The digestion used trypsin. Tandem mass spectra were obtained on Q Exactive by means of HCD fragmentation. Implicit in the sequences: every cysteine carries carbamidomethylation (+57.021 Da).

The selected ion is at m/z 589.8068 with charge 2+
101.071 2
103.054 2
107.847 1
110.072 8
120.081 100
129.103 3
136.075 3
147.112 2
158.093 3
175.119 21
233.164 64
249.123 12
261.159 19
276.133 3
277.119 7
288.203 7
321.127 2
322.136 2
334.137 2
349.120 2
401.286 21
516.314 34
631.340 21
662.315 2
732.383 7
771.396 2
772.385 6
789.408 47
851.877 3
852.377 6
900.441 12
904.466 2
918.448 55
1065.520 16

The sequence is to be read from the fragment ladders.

Taking the precursor at m/z 589.8068 with its charge of 2+, we get a neutral mass of 1177.599 Da.

y series from the C-terminal end, starting value H2O + H+ (19.018):
y1 175.119: +156.101 = R
y2 288.203: +113.084 = L/I
y3 401.286: +113.083 = L/I
y4 516.314: +115.028 = D
y5 631.340: +115.026 = a mass that would fit D
y6 732.383: +101.043 = T
y7 789.408: +57.025 = G
y8 918.448: +129.040 = E
y9 1065.520: +147.072 = F
Difference between MH+ and the last y ion: 113.09 = L/I

Sequence with mass gaps: LFEGT(115.026 Da)DLLR. Each L may be isoleucine.

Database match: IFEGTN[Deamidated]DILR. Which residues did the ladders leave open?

N[Deamidated] weighs 115.027, for the gap of 115.026.
Peptide mass: 1177.598 Da (calculated).

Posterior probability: 0.99
Fragment matches:
- imm(F), 120.081
- y1-NH3, 158.093
- y1, 175.119
- a2, 233.164
- int. FE-CO, 249.123
- b2, 261.159
- int. FE, 277.119
- y2, 288.203
- int. FEG, 334.137
- y3, 401.286
- y4, 516.314
- y5, 631.340
- y6, 732.383
- y7-H2O, 771.396
- y7-NH3, 772.385
- y7, 789.408
- y8-H2O, 900.441
- y8, 918.448
- y9, 1065.520